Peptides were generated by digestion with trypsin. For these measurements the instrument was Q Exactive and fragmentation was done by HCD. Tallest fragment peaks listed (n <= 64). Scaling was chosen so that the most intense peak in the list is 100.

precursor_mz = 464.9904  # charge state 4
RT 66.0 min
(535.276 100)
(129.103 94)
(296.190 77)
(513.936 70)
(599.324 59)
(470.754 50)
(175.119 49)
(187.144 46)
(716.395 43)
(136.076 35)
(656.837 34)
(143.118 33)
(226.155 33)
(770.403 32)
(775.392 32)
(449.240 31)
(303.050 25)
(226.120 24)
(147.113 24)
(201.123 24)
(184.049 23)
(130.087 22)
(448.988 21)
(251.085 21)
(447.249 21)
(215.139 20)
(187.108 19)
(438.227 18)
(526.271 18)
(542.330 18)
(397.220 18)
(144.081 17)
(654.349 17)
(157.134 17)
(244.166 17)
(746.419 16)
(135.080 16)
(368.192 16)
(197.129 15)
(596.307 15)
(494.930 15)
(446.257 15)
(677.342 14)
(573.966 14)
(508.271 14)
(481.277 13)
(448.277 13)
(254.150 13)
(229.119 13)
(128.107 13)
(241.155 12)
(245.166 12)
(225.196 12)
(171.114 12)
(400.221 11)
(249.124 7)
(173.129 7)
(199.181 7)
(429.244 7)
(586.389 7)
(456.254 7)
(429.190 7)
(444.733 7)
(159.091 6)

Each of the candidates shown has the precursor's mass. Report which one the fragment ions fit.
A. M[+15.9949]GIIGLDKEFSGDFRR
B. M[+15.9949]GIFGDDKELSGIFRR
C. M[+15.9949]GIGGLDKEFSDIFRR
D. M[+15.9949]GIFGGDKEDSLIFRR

The answer is M[+15.9949]GIGGLDKEFSDIFRR, option C. b and y ions that find a matching peak: 3 for A, 4 for B, 11 for C and 4 for D.

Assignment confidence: 0.99
Marked peaks: 175.119 = y1, 254.150 = b3-CH4SO, 296.190 = y4 2+, 368.192 = b5-CH4SO, 397.220 = y6 2+, 438.227 = y10 3+, 448.988 = p-CH4SO 4+, 449.240 = p-CH4SO 4+ M+1, 470.754 = y7 2+, 481.277 = b6-CH4SO, 494.930 = y12 3+, 513.936 = y13 3+, 526.271 = y8-H2O 2+, 535.276 = y8 2+, 596.307 = b7-CH4SO, 599.324 = y9 2+, 656.837 = y10 2+, 770.403 = y13 2+